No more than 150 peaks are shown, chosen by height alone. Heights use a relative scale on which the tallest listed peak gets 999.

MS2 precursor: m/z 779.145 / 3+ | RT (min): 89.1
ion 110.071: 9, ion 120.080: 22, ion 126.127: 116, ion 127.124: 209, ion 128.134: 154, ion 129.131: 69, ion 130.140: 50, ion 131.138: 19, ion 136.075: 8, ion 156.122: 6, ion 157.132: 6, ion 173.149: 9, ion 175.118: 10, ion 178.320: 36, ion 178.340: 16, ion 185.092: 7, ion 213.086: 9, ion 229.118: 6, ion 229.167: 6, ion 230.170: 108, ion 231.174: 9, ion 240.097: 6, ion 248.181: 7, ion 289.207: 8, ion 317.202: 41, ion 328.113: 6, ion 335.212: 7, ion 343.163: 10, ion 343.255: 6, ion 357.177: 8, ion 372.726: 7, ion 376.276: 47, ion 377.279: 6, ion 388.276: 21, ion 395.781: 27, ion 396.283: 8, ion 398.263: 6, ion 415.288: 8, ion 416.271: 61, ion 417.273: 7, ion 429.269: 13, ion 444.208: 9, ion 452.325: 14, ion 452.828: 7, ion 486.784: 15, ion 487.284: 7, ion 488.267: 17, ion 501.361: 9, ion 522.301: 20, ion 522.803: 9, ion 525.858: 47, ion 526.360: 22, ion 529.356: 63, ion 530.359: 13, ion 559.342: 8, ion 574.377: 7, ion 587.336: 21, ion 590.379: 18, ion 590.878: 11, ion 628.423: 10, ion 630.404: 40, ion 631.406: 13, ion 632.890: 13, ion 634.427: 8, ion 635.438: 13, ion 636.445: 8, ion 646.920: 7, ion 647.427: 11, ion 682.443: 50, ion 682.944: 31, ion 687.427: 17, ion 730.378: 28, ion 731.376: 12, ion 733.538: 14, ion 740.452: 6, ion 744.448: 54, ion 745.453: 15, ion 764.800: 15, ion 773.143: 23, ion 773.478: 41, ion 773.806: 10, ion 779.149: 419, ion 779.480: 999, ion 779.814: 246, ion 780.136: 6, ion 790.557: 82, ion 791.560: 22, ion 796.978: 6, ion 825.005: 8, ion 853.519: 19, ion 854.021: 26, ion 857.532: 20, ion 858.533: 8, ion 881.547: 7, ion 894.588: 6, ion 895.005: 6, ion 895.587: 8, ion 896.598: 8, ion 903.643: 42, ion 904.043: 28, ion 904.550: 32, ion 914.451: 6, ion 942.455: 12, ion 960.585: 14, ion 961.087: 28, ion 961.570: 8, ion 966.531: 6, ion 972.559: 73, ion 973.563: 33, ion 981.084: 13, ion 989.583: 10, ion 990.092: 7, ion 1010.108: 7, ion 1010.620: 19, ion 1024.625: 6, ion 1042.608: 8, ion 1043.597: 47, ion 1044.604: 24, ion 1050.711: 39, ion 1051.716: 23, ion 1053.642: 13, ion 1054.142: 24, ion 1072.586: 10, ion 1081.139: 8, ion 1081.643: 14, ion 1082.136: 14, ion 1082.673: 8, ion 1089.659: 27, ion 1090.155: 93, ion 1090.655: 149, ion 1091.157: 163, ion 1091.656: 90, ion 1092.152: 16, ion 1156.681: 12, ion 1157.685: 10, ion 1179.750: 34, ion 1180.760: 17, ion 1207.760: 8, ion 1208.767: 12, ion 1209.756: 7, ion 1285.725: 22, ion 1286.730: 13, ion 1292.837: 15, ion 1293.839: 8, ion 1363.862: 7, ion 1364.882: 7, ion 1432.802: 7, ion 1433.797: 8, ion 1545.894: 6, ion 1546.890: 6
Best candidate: (+229.16)-SVLTGGLDALEFIGK(+229.16)K(+229.16), probability 99%
Modified residues: a TMT 6/10/11-plex tag on the N-terminus, a TMT 6/10/11-plex tag on K15 and a TMT 6/10/11-plex tag on K16
Calculated monoisotopic mass: 2334.4131 Da
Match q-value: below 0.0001
Source protein: Protein NOXP20 (FAM114A1, Q8IWE2)
Position in protein: 222-237
Neutral mass: 2334.413 Da
Annotation: {"120.08": "imm(F)", "126.13": "tag reporter", "127.12": "tag reporter", "128.13": "tag reporter", "129.13": "tag reporter", "130.14": "tag reporter", "131.14": "tag reporter", "229.12": "internal LD", "230.17": "whole tag", "231.17": "whole tag 13C", "289.21": "a(1)+", "317.20": "b(1)+", "343.16": "internal GGLD", "357.18": "internal GLDA", "376.28": "y(1)+", "377.28": "y(1)+ 13C", "388.28": "a(2)+", "395.78": "y(3)++", "396.28": "y(3)++ 13C", "398.26": "b(2)-H2O+", "415.29": "internal GK(+229.16)", "416.27": "b(2)+", "417.27": "b(2)+ 13C", "452.33": "y(4)++", "452.83": "y(4)++ 13C", "501.36": "a(3)+", "525.86": "y(5)++", "526.36": "y(5)++ 13C", "529.36": "b(3)+", "530.36": "b(3)+ 13C", "590.38": "y(6)++", "590.88": "y(6)++ 13C", "630.40": "b(4)+", "631.41": "b(4)+ 13C", "646.92": "y(7)++", "647.43": "y(7)++ 13C", "682.44": "y(8)++", "682.94": "y(8)++ 13C", "687.43": "b(5)+", "733.54": "y(2)+", "744.45": "b(6)+", "745.45": "b(6)+ 13C", "773.14": "precursor-H2O+++", "773.48": "precursor-NH3+++", "773.81": "precursor-NH3+++ 13C", "779.15": "precursor+++", "779.48": "precursor+++ 13C", "779.81": "precursor+++ 13C2", "790.56": "y(3)+", "791.56": "y(3)+ 13C", "825.01": "y(11)++", "853.52": "y(12)++", "854.02": "y(12)++ 13C", "857.53": "b(7)+", "858.53": "b(7)+ 13C", "903.64": "y(4)+", "904.04": "y(13)++", "904.55": "y(13)++ 13C", "960.59": "y(14)++", "961.09": "y(14)++ 13C", "972.56": "b(8)+", "973.56": "b(8)+ 13C", "1043.60": "b(9)+", "1044.60": "b(9)+ 13C", "1050.71": "y(5)+", "1051.72": "y(5)+ 13C", "1156.68": "b(10)+", "1157.69": "b(10)+ 13C", "1179.75": "y(6)+", "1180.76": "y(6)+ 13C", "1285.73": "b(11)+", "1286.73": "b(11)+ 13C", "1292.84": "y(7)+", "1293.84": "y(7)+ 13C", "1432.80": "b(12)+", "1433.80": "b(12)+ 13C"}

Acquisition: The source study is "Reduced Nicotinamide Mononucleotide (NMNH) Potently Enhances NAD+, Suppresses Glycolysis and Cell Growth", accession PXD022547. The sample originates from Homo sapiens. The peptides come from proteins digested with trypsin. Spectra from Orbitrap Fusion Lumos, fragmentation method HCD.